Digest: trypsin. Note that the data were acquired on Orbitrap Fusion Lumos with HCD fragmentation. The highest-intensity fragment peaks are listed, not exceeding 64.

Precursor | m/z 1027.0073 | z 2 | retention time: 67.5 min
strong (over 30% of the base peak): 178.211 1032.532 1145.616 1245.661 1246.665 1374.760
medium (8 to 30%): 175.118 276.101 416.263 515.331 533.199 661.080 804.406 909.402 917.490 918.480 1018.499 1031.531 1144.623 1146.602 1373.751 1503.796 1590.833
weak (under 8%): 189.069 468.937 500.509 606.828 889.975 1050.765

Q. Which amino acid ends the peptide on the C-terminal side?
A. Arginine (R)

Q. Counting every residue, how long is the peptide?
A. 19 amino acid residues.

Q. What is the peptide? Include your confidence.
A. MGSSTSEKTLNIC(+57.02)EVGAIR
Probability: 0.99
Next best: none in contention

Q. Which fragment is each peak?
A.
175.118 → y(1)
189.069 → b(2)
276.101 → b(3)
416.263 → y(4)
515.331 → y(5)
533.199 → b(6)-H2O
804.406 → y(7)
909.402 → b(9)
917.490 → y(8)
1018.499 → parent-NH3^2
1031.531 → y(9)
1032.532 → y(9) iso1
1144.623 → y(10)
1245.661 → y(11)
1373.751 → y(12)

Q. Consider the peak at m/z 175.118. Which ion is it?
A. m/z 175.118 is identified as y(1), representing the last residue (R), charge 1+.